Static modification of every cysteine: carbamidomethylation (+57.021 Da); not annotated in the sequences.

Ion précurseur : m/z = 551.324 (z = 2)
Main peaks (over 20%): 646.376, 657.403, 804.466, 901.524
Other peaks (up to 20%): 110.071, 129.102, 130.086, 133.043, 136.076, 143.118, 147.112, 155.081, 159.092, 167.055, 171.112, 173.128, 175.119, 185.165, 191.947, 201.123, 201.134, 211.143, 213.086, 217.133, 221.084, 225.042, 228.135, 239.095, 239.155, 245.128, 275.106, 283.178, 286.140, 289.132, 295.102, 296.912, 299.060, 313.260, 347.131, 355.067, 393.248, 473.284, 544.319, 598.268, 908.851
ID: TVPFLAQAVR, 99%
Theoretical neutral mass: 1100.6342 Da
Matched intensity: 65%
Bonds covered: 6 of 9
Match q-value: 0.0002
From protein: Inosine-5'-monophosphate dehydrogenase (CHLRE_14g614300v5, A8JAP7)
Protein positions: 449-458
Order taken from the database: T1-V2, Q7-V9
Peak assignments:
* 143.118 = AV-CO internal
* 171.112 = AV internal
* 173.128 = a2
* 175.119 = y1
* 201.123 = b2
* 217.133 = PF-CO internal
* 245.128 = PF internal
* 473.284 = y4
* 544.319 = y5
* 657.403 = y6
* 804.466 = y7
* 901.524 = y8

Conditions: The analysed material came from Chlamydomonas reinhardtii. Experimental condition: material: cells, membrane-enriched pellet; treatment: UV-B; time: 16 h; medium: High Salt Medium. The protease used was trypsin. The experiment used Q Exactive HF as its mass spectrometer.